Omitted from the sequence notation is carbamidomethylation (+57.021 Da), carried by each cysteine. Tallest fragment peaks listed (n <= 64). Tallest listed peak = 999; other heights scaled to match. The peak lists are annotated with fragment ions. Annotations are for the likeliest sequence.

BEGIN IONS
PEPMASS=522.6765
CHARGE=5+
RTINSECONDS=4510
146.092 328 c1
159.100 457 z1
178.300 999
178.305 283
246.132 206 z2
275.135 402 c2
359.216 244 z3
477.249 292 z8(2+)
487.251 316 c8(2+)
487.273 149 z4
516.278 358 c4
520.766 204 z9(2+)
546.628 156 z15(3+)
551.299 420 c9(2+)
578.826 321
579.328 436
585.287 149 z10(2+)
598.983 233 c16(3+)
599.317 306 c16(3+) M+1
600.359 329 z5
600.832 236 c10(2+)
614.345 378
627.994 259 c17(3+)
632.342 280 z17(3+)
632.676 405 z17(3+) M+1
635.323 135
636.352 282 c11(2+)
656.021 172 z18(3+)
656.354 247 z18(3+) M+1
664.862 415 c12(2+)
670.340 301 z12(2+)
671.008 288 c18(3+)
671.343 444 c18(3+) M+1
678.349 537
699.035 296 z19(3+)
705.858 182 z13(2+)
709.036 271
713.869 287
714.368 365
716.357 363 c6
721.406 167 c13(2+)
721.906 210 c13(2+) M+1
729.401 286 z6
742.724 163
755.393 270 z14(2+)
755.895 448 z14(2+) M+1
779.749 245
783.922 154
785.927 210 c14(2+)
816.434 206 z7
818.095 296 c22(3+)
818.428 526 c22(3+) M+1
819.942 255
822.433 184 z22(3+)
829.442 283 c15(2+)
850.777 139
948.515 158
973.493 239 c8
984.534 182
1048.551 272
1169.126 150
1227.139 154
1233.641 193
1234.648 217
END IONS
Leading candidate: QELQEAKEKVAGIESHSELQISR
Estimated confidence: 99%
Competing matches: n/a
Elemental formula: C110H185N33O40
Theoretical neutral mass: 2608.3457 Da
Error: +0.2 ppm
Explained intensity: 66%
Cleavages seen: 20 of 22
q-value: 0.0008
Order not fixed by the main ion series: L3-Q4, K7-E8

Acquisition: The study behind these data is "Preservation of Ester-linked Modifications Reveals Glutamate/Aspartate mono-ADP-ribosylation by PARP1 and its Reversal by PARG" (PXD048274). Sample source (organism): Homo sapiens. Experimental condition: strain: U2OS; material: cells; genotype: HPF1 knockout; treatment: hydrogen peroxide; dose: 2 mM; time: 10 min; extract: nuclear soluble fraction, mono-ADP-ribose peptide enrichment. Peptides were generated by digestion with trypsin. Instrument = Orbitrap Fusion Lumos; fragmentation = ETD.